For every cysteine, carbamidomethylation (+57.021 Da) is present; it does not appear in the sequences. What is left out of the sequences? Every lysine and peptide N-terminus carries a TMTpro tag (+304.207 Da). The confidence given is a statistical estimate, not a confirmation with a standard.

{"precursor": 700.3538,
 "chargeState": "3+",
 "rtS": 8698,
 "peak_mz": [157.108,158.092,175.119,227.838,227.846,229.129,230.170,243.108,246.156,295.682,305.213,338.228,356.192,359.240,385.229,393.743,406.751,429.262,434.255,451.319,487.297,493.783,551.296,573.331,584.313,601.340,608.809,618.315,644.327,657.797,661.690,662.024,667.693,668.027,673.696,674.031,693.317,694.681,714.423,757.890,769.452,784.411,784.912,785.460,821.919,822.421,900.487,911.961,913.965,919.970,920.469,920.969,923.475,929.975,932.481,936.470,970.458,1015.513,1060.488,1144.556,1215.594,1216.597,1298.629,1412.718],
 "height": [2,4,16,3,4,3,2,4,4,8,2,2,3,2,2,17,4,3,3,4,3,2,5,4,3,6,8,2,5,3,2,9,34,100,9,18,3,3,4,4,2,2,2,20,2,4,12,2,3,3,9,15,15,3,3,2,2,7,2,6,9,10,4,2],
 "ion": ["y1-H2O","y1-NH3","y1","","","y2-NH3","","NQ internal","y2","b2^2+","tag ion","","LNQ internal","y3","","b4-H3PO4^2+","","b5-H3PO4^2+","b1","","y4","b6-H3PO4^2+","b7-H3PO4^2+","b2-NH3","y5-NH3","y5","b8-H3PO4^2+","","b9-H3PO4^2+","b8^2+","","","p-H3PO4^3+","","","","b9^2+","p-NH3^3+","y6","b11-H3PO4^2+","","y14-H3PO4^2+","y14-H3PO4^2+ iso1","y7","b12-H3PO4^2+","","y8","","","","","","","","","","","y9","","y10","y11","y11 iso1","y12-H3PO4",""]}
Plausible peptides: {"ERLT[Phospho]AEDDALNQIAR": "very strong, 99%"}
Modifications: phosphorylation on T4; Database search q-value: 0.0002; Protein: Isoform 4 of Leucine-rich repeat flightless-interacting protein 1 (LRRFIP1, Q32MZ4-4); Location: 17-31; Species: Homo sapiens; Measured neutral mass: 2098.040 Da; Order taken from the database: L3-T4

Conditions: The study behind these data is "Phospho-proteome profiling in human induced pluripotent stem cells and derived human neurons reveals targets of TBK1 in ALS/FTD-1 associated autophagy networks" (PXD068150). The biological source of the sample is Homo sapiens. Sample conditions: method: TMTpro 18-plex, Orbitrap HCD MS2. Proteins were digested with trypsin. How were the ions fragmented? By HCD.